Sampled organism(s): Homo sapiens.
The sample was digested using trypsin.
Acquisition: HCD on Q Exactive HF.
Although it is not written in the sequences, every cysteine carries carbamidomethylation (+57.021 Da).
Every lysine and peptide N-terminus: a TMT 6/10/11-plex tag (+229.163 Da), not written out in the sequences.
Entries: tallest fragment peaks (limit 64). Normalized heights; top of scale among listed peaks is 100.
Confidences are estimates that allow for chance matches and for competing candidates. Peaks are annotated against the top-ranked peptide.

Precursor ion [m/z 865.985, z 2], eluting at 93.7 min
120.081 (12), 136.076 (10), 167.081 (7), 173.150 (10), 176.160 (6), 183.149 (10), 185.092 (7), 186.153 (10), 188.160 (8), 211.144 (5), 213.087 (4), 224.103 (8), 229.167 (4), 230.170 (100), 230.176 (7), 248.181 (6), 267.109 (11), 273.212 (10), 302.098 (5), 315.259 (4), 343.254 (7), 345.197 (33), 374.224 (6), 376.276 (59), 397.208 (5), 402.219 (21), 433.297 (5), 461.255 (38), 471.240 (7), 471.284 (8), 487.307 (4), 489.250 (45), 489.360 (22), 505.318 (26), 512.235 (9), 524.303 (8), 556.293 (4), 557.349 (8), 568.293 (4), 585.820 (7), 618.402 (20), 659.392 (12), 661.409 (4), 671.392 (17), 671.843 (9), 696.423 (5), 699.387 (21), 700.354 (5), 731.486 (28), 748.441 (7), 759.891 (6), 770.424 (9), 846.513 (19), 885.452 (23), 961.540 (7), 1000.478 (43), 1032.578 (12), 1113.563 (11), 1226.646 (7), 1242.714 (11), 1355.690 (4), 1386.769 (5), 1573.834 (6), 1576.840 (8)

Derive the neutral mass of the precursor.
Take the m/z, subtract 1.00728, multiply what remains by 2, and you get 1729.955 Da.

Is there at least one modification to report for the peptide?
No, nothing to report.

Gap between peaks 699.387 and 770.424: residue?
Gap of 71.037 observed, consistent with residue mass 71.037 for alanine (A).

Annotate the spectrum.
376.276 → y1
505.318 → y2
618.402 → y3
731.486 → y4
846.513 → y5
961.540 → y6
1032.578 → y7
1242.714 → y9
1386.769 → y11
345.197 → b1
402.219 → b2
489.250 → b3
699.387 → b5
770.424 → b6
885.452 → b7
1000.478 → b8
1113.563 → b9
1226.646 → b10
1355.690 → b11
487.307 → y2-H2O
471.240 → b3-H2O
568.293 → b4-H2O
374.224 → a2
461.255 → a3
671.392 → a5
167.081 → internal-SP-H2O
183.149 → internal-PI-CO
185.092 → internal-SP
211.144 → internal-PI
302.098 → internal-ADD
397.208 → internal-PIAD
512.235 → internal-PIADD
230.170 → tag ion

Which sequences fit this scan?
1. DGSPIADDLLEK	0.99